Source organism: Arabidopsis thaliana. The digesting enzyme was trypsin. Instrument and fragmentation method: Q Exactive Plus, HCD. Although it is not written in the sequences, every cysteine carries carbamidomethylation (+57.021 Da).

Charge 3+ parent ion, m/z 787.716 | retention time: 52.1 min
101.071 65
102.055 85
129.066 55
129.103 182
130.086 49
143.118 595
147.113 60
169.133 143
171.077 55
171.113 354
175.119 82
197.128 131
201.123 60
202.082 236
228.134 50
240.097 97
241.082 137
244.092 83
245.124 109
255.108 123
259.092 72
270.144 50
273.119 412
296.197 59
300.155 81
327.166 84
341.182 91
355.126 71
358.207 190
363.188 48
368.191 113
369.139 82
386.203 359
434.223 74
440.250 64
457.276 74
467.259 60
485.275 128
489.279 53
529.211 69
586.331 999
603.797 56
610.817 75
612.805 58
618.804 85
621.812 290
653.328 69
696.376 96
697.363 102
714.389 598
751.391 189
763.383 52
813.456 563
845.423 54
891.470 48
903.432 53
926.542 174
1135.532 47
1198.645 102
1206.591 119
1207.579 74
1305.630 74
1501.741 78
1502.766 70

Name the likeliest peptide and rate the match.
AVEEQDSTPVVAEDKETVASEK
Chance of being right: 0.99

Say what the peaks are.
a2 (143.118), b2 (171.113), y14++ (751.391), y1-H2O (129.103), y11 (1206.591), imm(E) (102.055), b3 (300.155), y4 (434.223), y12++ (653.328), imm(Q) (101.071), y1 (147.113), int PVV (296.197), y11++ (603.797), y16++ (845.423), y7 (763.383), y1-NH3 (130.086), y3 (363.188), y8 (891.470), y10 (1135.532)